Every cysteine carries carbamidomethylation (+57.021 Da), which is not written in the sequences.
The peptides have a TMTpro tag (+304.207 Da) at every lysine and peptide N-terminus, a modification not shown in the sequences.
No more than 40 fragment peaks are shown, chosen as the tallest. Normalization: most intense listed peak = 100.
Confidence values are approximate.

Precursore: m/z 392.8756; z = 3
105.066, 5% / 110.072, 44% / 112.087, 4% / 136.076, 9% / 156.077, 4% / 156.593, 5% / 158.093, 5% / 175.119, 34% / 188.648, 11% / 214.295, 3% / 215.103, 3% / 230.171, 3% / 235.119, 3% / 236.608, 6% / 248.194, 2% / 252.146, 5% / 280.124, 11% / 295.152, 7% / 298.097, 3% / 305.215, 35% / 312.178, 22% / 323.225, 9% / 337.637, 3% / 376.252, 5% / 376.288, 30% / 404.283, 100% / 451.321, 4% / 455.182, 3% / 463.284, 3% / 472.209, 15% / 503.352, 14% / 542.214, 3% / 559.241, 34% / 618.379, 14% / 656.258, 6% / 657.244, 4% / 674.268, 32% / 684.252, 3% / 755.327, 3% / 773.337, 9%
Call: VVN[Deamidated]SCHR
Confidence in the match: 99%
Runners-up: none found
Formula: C42[13C]7H82N14[15N]2O15S
Theoretical neutral mass: 1175.6042 Da
Mass error: +0.7 ppm
Intensity explained: 87%
Bond coverage: 6 of 6
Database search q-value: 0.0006
Source protein: T-complex protein 1 subunit epsilon (CCT5, P48643)
Residues: 177-183
Neutral mass: 1175.605 Da
Residues whose order the peaks leave open: none
Fragment assignments: y1 at 175.12; y2 at 312.18; y2++ at 156.59; y3 at 472.21; y3++ at 236.61; y4 at 559.24; y4++ at 280.12; y5 at 674.27; y5++ at 337.64; y6 at 773.34; b1 at 404.28; b2 at 503.35; b3 at 618.38; y1-NH3 at 158.09; y2-NH3 at 295.15; y3-NH3 at 455.18; y4-NH3 at 542.21; y5-H2O at 656.26; y5-NH3 at 657.24; y6-H2O at 755.33; a1 at 376.29; int. VN[Deamidated] at 215.10; int. CH at 298.10; imm H at 110.07; imm R-NH3 at 112.09; intact tag at 305.22

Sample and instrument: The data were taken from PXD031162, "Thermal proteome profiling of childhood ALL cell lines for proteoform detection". Material from Homo sapiens was analysed. Thermal proteome profiling of 20 childhood B cell precursor acute lymphoblastic leukemia cell lines was used to detect functional proteoform groups from peptide melting curves and to link proteoform thermal stability to drug sensitivity. Each TMTpro 16-plex set combines eight heating temperatures (41–63 °C) of two cell lines and was deeply fractionated by HiRIEF before LC-MS/MS. Conditions of this sample: material: cells; health: childhood B cell precursor acute lymphoblastic leukemia; extract: soluble protein after heat treatment; fraction: 55. For digestion, trypsin was used. Data were collected with HCD fragmentation on Q Exactive HF.